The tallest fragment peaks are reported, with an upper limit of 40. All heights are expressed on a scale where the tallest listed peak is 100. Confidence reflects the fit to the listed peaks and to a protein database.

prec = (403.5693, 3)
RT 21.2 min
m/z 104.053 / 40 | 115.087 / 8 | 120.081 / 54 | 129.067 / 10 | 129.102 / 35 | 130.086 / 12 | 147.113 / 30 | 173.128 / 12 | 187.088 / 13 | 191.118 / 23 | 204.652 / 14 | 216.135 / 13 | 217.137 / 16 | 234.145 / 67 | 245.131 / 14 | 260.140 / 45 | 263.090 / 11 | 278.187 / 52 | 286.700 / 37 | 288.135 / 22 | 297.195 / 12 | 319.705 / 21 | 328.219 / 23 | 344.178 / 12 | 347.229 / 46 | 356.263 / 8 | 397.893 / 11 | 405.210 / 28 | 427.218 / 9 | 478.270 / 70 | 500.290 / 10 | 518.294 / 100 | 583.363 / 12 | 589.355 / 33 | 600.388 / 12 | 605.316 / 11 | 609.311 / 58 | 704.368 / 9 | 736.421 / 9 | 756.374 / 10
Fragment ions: 147.113 y1 +K; 234.145 y2 +S; 347.229 y3 +I; 478.270 y4 +M; 609.311 y5 +M; 756.374 y6 +F; 427.218 y7^2 +P; 129.102 b2^2 +KK; 356.263 b3 +V; 600.388 b5 +PF; 130.086 y1-NH3; 216.135 y2-H2O; 583.363 b5-NH3; 397.893 parent-NH3^3; 217.137 internal MI-CO; 245.131 internal MI; 263.090 internal MM; 104.053 Imm-M; 120.081 Imm-F
Assignment: KKVPFMMISK [secure]
Modifications: none
Error: +3.3 ppm
Matched intensity: 51%
Bonds covered: 8 of 9
Source protein: Acetyl-coenzyme A carboxylase carboxyl transferase subunit beta (accD, F0RB84)
Order not fixed by the main ion series: none

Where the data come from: The study covers Cellulophaga lytica and Pseudosulfitobacter pseudonitzschiae. Sample conditions: material: cells from agar colonies; medium: RMAR agar (1.2% agar). The proteins underwent trypsin digestion. Mass spectrometer Orbitrap Exploris 480, fragmentation HCD.